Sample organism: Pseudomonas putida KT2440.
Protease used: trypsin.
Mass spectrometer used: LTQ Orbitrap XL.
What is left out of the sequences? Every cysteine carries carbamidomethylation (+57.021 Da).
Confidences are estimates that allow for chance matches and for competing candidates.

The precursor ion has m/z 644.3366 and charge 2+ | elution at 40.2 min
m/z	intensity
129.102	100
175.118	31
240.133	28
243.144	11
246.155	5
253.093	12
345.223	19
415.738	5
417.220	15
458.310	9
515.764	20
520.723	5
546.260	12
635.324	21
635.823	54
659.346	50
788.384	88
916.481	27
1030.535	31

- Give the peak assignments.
  y1 175.118, y3 417.220, y4 546.260, y5 659.346, y6 788.384, y7 916.481, y8 1030.535, y8 2+ 515.764, b3-H2O 240.133, prec-H2O 2+ 635.324, prec-NH3 2+ 635.823, int NK 243.144

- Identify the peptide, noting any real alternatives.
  {"ASVNKELENQR": "almost certain"}

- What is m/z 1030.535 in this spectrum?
  m/z 1030.535 corresponds to y8, i.e. the last 8 residues (NKELENQR), charge 1+.

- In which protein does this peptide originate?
  Isoleucine--tRNA ligase (ileS, Q88Q92), residues 823 to 833.

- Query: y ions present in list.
  y1, y3, y4, y5, y6, y7 and y8.

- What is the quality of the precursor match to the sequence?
  Calculated m/z: 644.3362; error: +0.6 ppm.